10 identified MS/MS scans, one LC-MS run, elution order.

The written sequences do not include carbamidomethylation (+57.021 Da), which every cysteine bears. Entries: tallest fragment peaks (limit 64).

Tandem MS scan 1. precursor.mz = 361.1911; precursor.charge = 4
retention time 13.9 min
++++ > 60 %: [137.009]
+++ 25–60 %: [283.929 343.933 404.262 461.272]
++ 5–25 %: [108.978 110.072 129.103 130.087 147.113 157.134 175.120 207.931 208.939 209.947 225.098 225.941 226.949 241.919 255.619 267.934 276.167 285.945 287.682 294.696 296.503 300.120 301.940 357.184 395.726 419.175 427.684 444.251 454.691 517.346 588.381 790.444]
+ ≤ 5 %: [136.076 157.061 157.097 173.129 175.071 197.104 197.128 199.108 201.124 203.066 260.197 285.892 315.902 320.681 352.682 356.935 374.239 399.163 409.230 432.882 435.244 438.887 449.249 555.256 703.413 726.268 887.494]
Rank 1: KSDSHPSDALTRK [99%]
Calculated monoisotopic mass: 1440.7321 Da | Organism: Homo sapiens | Order taken from the database: K1-H5, T11-R12
Fragment matches:
ion	m/z
immonium H	110.072
y(1)-H2O	129.103
y(1)-NH3	130.087
y(1)	147.113
b(2)-NH3	199.108
y(5) 2+	294.696
y(8) 3+	296.503
PSD internal	300.120
p-NH3 4+	356.935
y(7) 2+	395.726
y(3)	404.262
b(8)-NH3 2+	419.175
b(8) 2+	427.684
y(8)-H2O 2+	435.244
y(8) 2+	444.251
b(9)-NH3 2+	454.691
y(4)	517.346
b(5)	555.256
y(5)	588.381
y(6)	703.413
y(7)	790.444
y(8)	887.494

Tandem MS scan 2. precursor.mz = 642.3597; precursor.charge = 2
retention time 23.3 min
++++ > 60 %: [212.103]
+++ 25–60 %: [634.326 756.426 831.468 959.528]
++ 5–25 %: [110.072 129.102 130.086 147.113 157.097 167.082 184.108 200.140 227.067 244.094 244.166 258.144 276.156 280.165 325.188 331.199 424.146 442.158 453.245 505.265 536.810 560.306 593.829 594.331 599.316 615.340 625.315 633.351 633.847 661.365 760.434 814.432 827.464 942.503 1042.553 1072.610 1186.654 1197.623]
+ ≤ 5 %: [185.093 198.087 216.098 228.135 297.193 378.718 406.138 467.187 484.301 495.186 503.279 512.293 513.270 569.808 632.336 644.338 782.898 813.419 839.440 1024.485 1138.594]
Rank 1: PNIQAVRTQEK [99%]
Calculated monoisotopic mass: 1282.6993 Da | Organism: Homo sapiens | Order taken from the database: T8-Q9
Fragment matches:
ion	m/z
y(1)-H2O	129.102
y(1)-NH3	130.086
y(1)	147.113
a(2)	184.108
NI-CO internal	200.140
b(2)	212.103
NI internal	228.135
y(2)-H2O	258.144
y(2)	276.156
a(3)	297.193
b(3)	325.188
b(4)	453.245
y(4)	505.265
y(9) 2+	536.810
b(10)-H2O 2+	560.306
y(10) 2+	593.829
y(10) 2+ iso1	594.331
p-H2O 2+	633.351
p-NH3 2+	633.847
y(5)-NH3	644.338
y(5)	661.365
y(6)	760.434
y(7)	831.468
y(8)-NH3	942.503
y(8)	959.528
y(9)	1072.610
y(10)	1186.654

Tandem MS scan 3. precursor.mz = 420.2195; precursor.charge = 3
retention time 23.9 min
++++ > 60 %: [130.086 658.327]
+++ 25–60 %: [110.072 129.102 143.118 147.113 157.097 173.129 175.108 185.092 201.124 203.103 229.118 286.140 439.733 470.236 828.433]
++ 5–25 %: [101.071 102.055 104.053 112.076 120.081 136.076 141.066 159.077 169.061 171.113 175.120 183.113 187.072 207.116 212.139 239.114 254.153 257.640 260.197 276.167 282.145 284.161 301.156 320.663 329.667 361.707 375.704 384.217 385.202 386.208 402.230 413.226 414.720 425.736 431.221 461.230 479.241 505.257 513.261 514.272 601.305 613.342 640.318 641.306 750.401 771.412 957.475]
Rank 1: TTVEGIGSTHTR [99%]
Calculated monoisotopic mass: 1257.6313 Da | Organism: Homo sapiens | Order taken from the database: none
Fragment matches:
ion	m/z
immonium E	102.055
immonium H	110.072
GI-CO internal	143.118
EG-CO internal	159.077
EG-H2O internal	169.061
GI internal	171.113
TV-CO internal	173.129
a(2)	175.108
y(1)	175.120
TV-H2O internal	183.113
b(2)-H2O	185.092
EG internal	187.072
TV internal	201.124
b(2)	203.103
y(3) 2+	207.116
VE internal	229.118
TH internal	239.114
y(4) 2+	257.640
y(2)	276.167
b(3)-H2O	284.161
VEG internal	286.140
y(5) 2+	301.156
y(6)-H2O 2+	320.663
y(6) 2+	329.667
y(7) 2+	386.208
y(3)	413.226
y(8) 2+	414.720
y(9)-H2O 2+	470.236
y(9) 2+	479.241
y(4)	514.272
y(5)	601.305
y(6)-NH3	641.306
y(6)	658.327
y(7)	771.412
y(8)	828.433
y(9)	957.475

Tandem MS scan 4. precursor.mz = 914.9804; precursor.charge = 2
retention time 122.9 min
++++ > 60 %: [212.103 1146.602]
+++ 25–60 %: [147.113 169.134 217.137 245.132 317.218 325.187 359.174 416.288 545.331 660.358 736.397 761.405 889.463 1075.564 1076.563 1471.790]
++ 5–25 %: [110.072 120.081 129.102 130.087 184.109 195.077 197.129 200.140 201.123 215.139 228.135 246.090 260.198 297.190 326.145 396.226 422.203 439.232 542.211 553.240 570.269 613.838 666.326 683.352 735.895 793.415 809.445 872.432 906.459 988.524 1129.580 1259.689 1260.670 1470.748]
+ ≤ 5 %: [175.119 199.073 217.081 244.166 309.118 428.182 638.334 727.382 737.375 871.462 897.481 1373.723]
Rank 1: LMNPNIASVQTN(deam)EVGLK [99%]
Calculated monoisotopic mass: 1827.9400 Da | Organism: Homo sapiens | Order taken from the database: L1-M2
Fragment matches:
ion	m/z
y(1)-H2O	129.102
y(1)-NH3	130.087
y(1)	147.113
NP-CO internal	184.109
TN(deam)-H2O internal	199.073
NI-CO internal	200.140
NP internal	212.103
TN(deam) internal	217.081
a(2)	217.137
NI internal	228.135
b(2)	245.132
MN internal	246.090
y(2)	260.198
y(3)	317.218
PNI internal	325.187
NPN internal	326.145
b(3)	359.174
PNIA internal	396.226
y(4)	416.288
NPNI internal	439.232
y(5)	545.331
b(5)-NH3	553.240
b(5)	570.269
y(6)	660.358
b(6)-NH3	666.326
b(6)	683.352
y(14)-NH3 2+	727.382
y(14) 2+	735.895
y(7)	761.405
y(8)-NH3	872.432
y(8)	889.463
p-NH3 2+	906.459
y(9)	988.524
y(10)	1075.564
y(10) iso1	1076.563
y(11)-NH3	1129.580
y(11)	1146.602
y(12)	1259.689
y(13)	1373.723

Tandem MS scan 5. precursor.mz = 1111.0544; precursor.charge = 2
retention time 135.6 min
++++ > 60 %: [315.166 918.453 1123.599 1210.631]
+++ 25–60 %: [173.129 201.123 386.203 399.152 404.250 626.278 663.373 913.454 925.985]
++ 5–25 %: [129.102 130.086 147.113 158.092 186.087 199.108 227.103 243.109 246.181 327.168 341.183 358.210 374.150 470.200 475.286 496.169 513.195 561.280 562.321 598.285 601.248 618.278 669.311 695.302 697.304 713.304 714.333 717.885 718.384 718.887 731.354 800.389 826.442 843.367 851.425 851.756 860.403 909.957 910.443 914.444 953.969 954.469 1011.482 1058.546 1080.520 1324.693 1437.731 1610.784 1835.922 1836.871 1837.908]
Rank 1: SLNAPEGDNLSPLSYTSASAVK [99%]
Calculated monoisotopic mass: 2220.0910 Da | Organism: Homo sapiens | Order taken from the database: S1-L2, P5-G7, D8-L10, P12-L13, S19-A20
Fragment matches:
ion	m/z
y(1)-H2O	129.102
y(1)-NH3	130.086
y(1)	147.113
NA-CO internal	158.092
a(2)	173.129
NA internal	186.087
PE-CO internal	199.108
b(2)	201.123
PE internal	227.103
y(2)	246.181
b(3)	315.166
a(4)	358.210
b(4)	386.203
PEGD internal	399.152
y(4)	404.250
y(5)	475.286
PEGDN internal	513.195
y(6)	562.321
PEGDNL internal	626.278
y(7)	663.373
b(7)	669.311
y(8)	826.442
y(9)	913.454
y(18) 2+	918.453
y(19) 2+	953.969
y(19) 2+ iso1	954.469
b(10)	1011.482
y(21)-H2O 2+	1058.546
y(11)	1123.599
y(12)	1210.631
y(18)	1835.922

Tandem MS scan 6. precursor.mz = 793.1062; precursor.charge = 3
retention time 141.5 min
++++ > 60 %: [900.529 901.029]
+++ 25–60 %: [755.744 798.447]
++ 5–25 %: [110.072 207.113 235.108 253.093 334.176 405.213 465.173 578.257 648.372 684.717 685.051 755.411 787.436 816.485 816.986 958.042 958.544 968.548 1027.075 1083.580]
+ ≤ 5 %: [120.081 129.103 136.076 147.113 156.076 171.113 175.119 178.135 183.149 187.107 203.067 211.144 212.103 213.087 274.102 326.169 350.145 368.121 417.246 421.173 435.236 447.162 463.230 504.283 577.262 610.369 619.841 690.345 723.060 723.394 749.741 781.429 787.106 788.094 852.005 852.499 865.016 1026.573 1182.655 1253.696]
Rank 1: IPDHDPAPNVTVLLREPVRAPA [90%]
Calculated monoisotopic mass: 2376.2914 Da | Organism: Homo sapiens | Order taken from the database: P8-E16, P17-A20, P21-A22
Fragment matches:
ion	m/z
immonium H	110.072
a(2)	183.149
y(2)	187.107
b(2)	211.144
b(3)	326.169
PDH internal	350.145
DHD internal	368.121
a(4)	435.236
b(4)	463.230
PDHD internal	465.173
b(5)	578.257
y(6)	610.369
y(19) 3+	684.717
y(19) 3+ iso1	685.051
y(20) 3+	723.060
y(20) 3+ iso1	723.394
y(21) 3+	755.411
y(21) 3+ iso1	755.744
p-H2O 3+	787.106
p-NH3 3+	787.436
y(15) 2+	816.485
y(15) 2+ iso1	816.986
y(16) 2+	852.005
y(16) 2+ iso1	852.499
y(17) 2+	900.529
y(17) 2+ iso1	901.029
y(18) 2+	958.042
y(18) 2+ iso1	958.544
y(19) 2+	1026.573
y(19) 2+ iso1	1027.075

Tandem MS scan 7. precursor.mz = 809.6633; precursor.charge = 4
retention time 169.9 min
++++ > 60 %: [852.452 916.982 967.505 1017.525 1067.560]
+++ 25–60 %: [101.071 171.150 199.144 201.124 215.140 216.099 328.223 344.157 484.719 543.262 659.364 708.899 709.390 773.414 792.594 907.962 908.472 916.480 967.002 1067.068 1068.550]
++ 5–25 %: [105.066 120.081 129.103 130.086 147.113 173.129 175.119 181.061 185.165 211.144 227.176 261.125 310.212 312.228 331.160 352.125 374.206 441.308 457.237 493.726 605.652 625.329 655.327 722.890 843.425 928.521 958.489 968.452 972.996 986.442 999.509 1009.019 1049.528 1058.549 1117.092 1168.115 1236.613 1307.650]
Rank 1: SQQIEESTTVVTTQSAEVGAAETTLTELRR [90%]
Calculated monoisotopic mass: 3234.6216 Da | Organism: Homo sapiens | Order taken from the database: S1-Q2, E5-V10, S15-A16, G19-R29
Fragment matches:
ion	m/z
immonium Q	101.071
y(1)	175.119
b(2)	216.099
TTQ internal	331.160
b(3)	344.157
b(4)	457.237
y(12) 2+	659.364
y(13) 2+	708.899
y(14) 2+	773.414
y(16) 2+	852.452
y(17)-NH3 2+	907.962
y(17)-NH3 2+ iso1	908.472
y(17) 2+	916.480
y(17) 2+ iso1	916.982
y(18)-NH3 2+	958.489
y(18) 2+	967.002
y(18) 2+ iso1	967.505
b(9)-H2O	986.442
y(19)-NH3 2+	1009.019
y(19) 2+	1017.525
y(20)-NH3 2+	1058.549
y(20) 2+	1067.068
y(20) 2+ iso1	1067.560

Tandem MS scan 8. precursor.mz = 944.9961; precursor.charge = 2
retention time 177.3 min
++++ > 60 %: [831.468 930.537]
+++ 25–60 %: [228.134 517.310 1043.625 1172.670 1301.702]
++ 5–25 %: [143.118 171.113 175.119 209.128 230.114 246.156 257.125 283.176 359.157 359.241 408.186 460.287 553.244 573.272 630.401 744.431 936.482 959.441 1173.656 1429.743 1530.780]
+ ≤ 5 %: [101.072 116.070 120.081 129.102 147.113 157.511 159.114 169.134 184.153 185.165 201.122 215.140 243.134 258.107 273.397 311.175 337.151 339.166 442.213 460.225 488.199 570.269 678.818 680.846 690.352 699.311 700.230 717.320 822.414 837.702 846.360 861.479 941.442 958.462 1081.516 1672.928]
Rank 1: GIGMTQEELVSNLGTIAR [99%]
Calculated monoisotopic mass: 1887.9724 Da | Organism: Homo sapiens | Order taken from the database: G1-I2, M4-T5
Fragment matches:
ion	m/z
immonium Q	101.072
a(2)	143.118
b(2)	171.113
y(1)	175.119
TI internal	215.140
b(3)	228.134
TQ internal	230.114
EL internal	243.134
y(2)	246.156
QE internal	258.107
TQE internal	359.157
y(3)	359.241
b(5)-H2O	442.213
b(5)	460.225
y(4)	460.287
TQEE internal	488.199
y(5)	517.310
b(6)-H2O	570.269
y(6)	630.401
b(7)-H2O	699.311
b(7)	717.320
y(7)	744.431
y(15)-H2O 2+	822.414
y(8)	831.468
b(8)	846.360
y(9)	930.537
p-NH3 2+	936.482
b(9)-H2O	941.442
b(9)	959.441
y(10)	1043.625
y(11)	1172.670
y(12)	1301.702
y(13)	1429.743

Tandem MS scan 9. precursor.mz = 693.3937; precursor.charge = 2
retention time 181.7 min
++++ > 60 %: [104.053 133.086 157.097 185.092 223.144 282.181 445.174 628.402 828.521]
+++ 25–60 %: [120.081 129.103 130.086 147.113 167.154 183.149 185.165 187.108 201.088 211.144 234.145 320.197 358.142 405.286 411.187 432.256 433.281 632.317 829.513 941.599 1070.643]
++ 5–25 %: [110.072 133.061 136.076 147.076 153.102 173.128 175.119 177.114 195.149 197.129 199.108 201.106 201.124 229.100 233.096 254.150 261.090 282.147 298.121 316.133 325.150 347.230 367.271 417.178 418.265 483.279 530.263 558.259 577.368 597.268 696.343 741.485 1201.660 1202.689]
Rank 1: SPMEISLPIALSK [99%]
Calculated monoisotopic mass: 1384.7636 Da | Organism: Homo sapiens | Order taken from the database: S1-P2, P8-I9
Fragment matches:
ion	m/z
immonium M	104.053
y(1)-H2O	129.103
y(1)-NH3	130.086
y(1)	147.113
a(2)	157.097
b(2)	185.092
y(2)	234.145
PIA internal	282.181
b(3)-H2O	298.121
b(3)	316.133
y(3)	347.230
PME internal	358.142
a(4)	417.178
y(4)	418.265
b(4)	445.174
a(5)	530.263
b(5)	558.259
y(6)	628.402
y(7)	741.485
y(8)	828.521
y(9)	941.599
y(10)	1070.643

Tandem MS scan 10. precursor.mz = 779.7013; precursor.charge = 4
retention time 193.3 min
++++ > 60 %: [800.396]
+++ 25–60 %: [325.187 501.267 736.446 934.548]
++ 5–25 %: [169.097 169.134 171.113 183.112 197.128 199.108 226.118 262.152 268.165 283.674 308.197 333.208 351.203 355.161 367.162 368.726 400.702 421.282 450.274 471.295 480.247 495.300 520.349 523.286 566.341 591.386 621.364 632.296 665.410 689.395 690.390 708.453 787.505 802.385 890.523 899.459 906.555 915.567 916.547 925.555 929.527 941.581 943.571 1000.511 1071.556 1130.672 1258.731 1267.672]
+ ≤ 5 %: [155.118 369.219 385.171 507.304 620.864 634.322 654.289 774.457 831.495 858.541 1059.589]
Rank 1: RAPAVAVAPTPVQPPIIVAPVATVPAMPQEK [90%]
Calculated monoisotopic mass: 3114.7627 Da | Organism: Homo sapiens | Order taken from the database: R1-V5, P9-T10, P11-V12, P14-A19, P20-V21, P25-M27, P28-K31
Fragment matches:
ion	m/z
AP internal	169.097
PV-CO internal	169.134
AV internal	171.113
PV internal	197.128
PT internal	199.108
QP internal	226.118
PAV internal	268.165
b(6) 2+	283.674
PPI internal	308.197
PVQ internal	325.187
b(7) 2+	333.208
PQE internal	355.161
b(8) 2+	368.726
y(7) 2+	400.702
PPII internal	421.282
b(5)	495.300
y(4)	501.267
PPIIV internal	520.349
PTPVQ internal	523.286
b(6)	566.341
PPIIVA internal	591.386
b(13)-H2O 2+	620.864
b(13)-H2O 2+ iso1	621.364
PAMPQE internal	654.289
b(7)	665.410
a(8)	708.453
b(8)	736.446
b(16)-H2O 2+	774.457
y(7)	800.396
b(17)-NH3 2+	831.495
y(8)	899.459
a(10)	906.555
y(18) 2+	929.527
b(10)	934.548
y(9)	1000.511
y(10)	1071.556
b(12)	1130.672
b(13)	1258.731
y(12)	1267.672

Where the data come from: Taxonomy: Homo sapiens. Sample conditions: method: Q Exactive, LC-MS/MS. Fragmentation technique: HCD.